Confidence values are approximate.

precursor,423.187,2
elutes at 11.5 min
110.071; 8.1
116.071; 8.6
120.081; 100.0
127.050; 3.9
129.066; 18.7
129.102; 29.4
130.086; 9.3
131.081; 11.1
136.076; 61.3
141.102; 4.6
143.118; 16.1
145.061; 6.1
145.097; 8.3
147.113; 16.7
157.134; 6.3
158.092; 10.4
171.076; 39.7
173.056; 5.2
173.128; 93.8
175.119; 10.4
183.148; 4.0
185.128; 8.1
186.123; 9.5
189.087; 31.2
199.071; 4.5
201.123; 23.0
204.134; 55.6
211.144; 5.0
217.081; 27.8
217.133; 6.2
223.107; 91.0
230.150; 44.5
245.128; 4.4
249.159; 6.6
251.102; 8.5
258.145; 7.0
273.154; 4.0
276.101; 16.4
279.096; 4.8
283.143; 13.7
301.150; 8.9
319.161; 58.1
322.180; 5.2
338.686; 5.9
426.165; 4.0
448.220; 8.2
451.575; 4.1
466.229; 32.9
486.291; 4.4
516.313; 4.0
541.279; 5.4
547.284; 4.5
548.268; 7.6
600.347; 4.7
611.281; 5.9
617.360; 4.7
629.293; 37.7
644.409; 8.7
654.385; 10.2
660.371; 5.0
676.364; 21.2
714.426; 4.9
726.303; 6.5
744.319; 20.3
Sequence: ESYFDGK (0.99)
Formula: C38H52N8O14 | Theoretical neutral mass: 844.3603 Da | Intensity explained: 54% | Backbone bonds with an ion: 5 of 6 | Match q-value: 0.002 | Protein: Endoplasmic reticulum chaperone BiP (KAR2, P16474) | Position in protein: 396-402 | Species: Saccharomyces cerevisiae | Precursor neutral mass: 844.359 Da | Termini: one end was not made by the enzyme
Labelled peaks: 120.081 (imm F); 129.102 (y1-H2O+); 130.086 (y1-NH3+); 136.076 (imm Y); 145.061 (internal DG-CO); 147.113 (y1+); 173.056 (internal DG); 186.123 (y2-H2O+); 189.087 (a2+); 199.071 (b2-H2O+); 204.134 (y2+); 217.081 (b2+); 223.107 (internal SY-CO); 251.102 (internal SY); 301.150 (y3-H2O+); 319.161 (y3+); 426.165 (internal YFD); 448.220 (y4-H2O+); 466.229 (y4+); 611.281 (y5-H2O+); 629.293 (y5+)

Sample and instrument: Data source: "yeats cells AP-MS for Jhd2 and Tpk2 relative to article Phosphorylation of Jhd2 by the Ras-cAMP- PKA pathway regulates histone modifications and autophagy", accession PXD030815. The sample was obtained from Saccharomyces cerevisiae. Sample details: material: affinity-purified protein complexes from cell lysate; medium: YPD rich medium; time: grown to OD600 1.0; extract: anti-FLAG or IgG bead affinity purification, on-bead trypsin digest. Protein digestion was performed with trypsin. The instrument was Q Exactive HF, and the fragmentation method was HCD.